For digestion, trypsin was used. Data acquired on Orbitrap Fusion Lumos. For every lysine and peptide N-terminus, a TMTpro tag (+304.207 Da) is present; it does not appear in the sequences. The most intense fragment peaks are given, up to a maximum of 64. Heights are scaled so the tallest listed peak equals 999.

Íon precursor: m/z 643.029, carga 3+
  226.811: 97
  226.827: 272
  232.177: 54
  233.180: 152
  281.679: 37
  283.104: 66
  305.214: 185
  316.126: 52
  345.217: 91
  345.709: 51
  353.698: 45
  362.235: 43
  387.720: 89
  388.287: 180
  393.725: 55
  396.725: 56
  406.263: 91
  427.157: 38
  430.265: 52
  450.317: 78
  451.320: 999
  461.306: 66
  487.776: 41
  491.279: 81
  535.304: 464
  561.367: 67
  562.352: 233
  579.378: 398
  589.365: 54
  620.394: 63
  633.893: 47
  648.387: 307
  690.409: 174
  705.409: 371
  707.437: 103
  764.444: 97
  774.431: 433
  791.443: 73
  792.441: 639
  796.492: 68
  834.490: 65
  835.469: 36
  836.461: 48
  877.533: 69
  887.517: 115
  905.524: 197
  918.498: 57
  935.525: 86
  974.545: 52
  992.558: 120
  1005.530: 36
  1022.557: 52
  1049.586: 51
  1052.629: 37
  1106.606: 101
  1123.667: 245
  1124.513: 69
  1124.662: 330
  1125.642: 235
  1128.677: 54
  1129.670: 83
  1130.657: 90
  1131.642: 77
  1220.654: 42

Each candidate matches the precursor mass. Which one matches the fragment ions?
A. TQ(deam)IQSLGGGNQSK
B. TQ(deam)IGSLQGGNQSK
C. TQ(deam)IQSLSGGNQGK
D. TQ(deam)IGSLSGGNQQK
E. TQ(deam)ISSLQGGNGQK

D
Number of matched b and y ions: 4 for A, 8 for B, 4 for C, 15 for D and 7 for E.

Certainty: secure
Peak assignments: y2-NH3(2+) = 281.679, tag ion = 305.214, internal-SGGN = 316.126, y3-NH3(2+) = 345.709, b1 = 406.263, y1 = 451.320, b2 = 535.304, y2-H2O = 561.367, y2-NH3 = 562.352, y2 = 579.378, a3 = 620.394, b3 = 648.387, y3-NH3 = 690.409, b4 = 705.409, y3 = 707.437, a5 = 764.444, b5-H2O = 774.431, b5 = 792.441, a6 = 877.533, b6-H2O = 887.517, b6 = 905.524, y6-NH3 = 918.498, y6 = 935.525, b7-H2O = 974.545, b7 = 992.558, y7-NH3 = 1005.530, y7 = 1022.557, b8 = 1049.586, b9 = 1106.606, b10 = 1220.654